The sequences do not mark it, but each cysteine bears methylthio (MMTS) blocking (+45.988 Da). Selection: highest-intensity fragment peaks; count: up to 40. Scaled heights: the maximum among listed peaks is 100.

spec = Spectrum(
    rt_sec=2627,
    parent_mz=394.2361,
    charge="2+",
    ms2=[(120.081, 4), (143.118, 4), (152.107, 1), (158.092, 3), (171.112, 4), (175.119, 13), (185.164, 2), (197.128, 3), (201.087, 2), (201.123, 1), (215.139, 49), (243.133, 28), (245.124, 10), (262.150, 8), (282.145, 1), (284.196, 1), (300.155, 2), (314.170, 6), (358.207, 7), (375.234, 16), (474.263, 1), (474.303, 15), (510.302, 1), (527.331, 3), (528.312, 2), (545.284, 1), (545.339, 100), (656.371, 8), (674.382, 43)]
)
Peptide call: LEAVLSR [fairly high, 95%]
Chemical formula: C34H62N10O11 | Theoretical neutral mass: 786.4600 Da | Stretches of unproven order: none
Interpreted peaks:
143.12	internal-AV-CO
158.09	y1-NH3
171.11	internal-AV
175.12	y1
201.09	internal-EA
201.12	internal-LS
215.14	a2
243.13	b2
245.12	y2-NH3
262.15	y2
282.15	internal-EAV-H2O
284.20	internal-AVL
300.16	internal-EAV
314.17	b3
358.21	y3-NH3
375.23	y3
474.30	y4
527.33	y5-H2O
528.31	y5-NH3
545.34	y5
656.37	y6-H2O
674.38	y6

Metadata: The analysed material came from Marchantia polymorpha. Enzyme: trypsin. Fragmentation by HCD; spectra measured on Orbitrap Exploris 480.